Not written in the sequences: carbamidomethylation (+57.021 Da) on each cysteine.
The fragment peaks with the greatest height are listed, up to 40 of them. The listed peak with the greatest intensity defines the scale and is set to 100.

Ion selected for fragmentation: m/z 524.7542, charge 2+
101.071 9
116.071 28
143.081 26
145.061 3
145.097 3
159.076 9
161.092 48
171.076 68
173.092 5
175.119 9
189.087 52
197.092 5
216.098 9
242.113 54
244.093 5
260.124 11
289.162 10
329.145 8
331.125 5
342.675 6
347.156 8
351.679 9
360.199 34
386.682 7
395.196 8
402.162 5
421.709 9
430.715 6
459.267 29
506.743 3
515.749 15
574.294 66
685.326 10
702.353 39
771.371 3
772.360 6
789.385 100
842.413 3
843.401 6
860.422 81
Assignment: STASQDVANR, near certain
PTMs: none; Chemical formula: C40H69N15O18; Calculated monoisotopic mass: 1047.4945 Da; Mass error: -0.6 ppm; Cleavages seen: 8 of 9; From protein: Protein kinase C alpha type (PRKCA, P17252); Protein positions: 10-19; Protein's organism: Homo sapiens; Measured neutral mass: 1047.494 Da; Residues whose order the peaks leave open: S1-T2
Assigned peaks:
imm. Q 101.071
TA-CO internal 145.097
AS internal 159.076
a2 161.092
b2-H2O 171.076
TA internal 173.092
y1 175.119
b2 189.087
SQ internal 216.098
b3-H2O 242.113
QD internal 244.093
b3 260.124
y2 289.162
b4-H2O 329.145
SQD internal 331.125
y6-H2O++ 342.675
b4 347.156
y6++ 351.679
y3 360.199
y7-NH3++ 386.682
y7++ 395.196
ASQD internal 402.162
y8-H2O++ 421.709
y8++ 430.715
y4 459.267
prec-H2O++ 515.749
y5 574.294
y6-NH3 685.326
y6 702.353
y7-H2O 771.371
y7-NH3 772.360
y7 789.385
y8-H2O 842.413
y8-NH3 843.401
y8 860.422

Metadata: The sample under study is from Homo sapiens. Sample conditions: material: cells; strain: 143B.TK- and its rho0 derivative (mixed); method: SILAC labelling, Q Exactive; silac mix: rho0 cells versus parental 143B.TK- cells. Which fragmentation method? HCD.